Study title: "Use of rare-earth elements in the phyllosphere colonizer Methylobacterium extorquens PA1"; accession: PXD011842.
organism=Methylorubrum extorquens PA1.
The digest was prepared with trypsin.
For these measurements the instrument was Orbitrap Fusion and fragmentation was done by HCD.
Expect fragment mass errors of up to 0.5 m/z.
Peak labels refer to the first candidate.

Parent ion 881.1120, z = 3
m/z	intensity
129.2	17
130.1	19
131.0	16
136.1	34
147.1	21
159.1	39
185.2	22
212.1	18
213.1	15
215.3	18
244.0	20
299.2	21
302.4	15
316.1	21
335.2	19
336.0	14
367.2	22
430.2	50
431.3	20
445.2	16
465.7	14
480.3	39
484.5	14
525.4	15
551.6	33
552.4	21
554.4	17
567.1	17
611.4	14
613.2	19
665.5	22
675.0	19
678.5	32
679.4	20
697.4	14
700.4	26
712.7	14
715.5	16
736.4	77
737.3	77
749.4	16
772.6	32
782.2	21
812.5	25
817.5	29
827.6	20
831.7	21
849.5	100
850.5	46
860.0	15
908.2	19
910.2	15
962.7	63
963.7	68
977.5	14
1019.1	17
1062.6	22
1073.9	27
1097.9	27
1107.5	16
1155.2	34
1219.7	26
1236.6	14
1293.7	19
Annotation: y_1-NH3 (130.1), imm(Y) (136.1), y_1 (147.1), imm(W) (159.1), y_3 (367.2), b_4 (430.2), b_4 iso1 (431.3), y_4 (480.3), b_11(2+) (554.4), y_6 (665.5), y_13(2+) (675.0), b_7-H2O (697.4), b_7 (715.5), y_7 (736.4), y_8 (849.5), y_8 iso1 (850.5), y_9 (962.7), b_11 (1107.5), y_12 (1219.7), b_12 (1293.7)
Candidates, best first:
1) KVMAPMGGYGDWEGTVLLANALGYK (confidence 0.99)
Theoretical neutral mass: 2640.3080 Da
Share of listed intensity explained: 41%
Cleavages seen: 12 of 24
Order not shown by the fragments: K1-A4, P5-G7, G8-D11, G14-V16, N20-A21, G23-Y24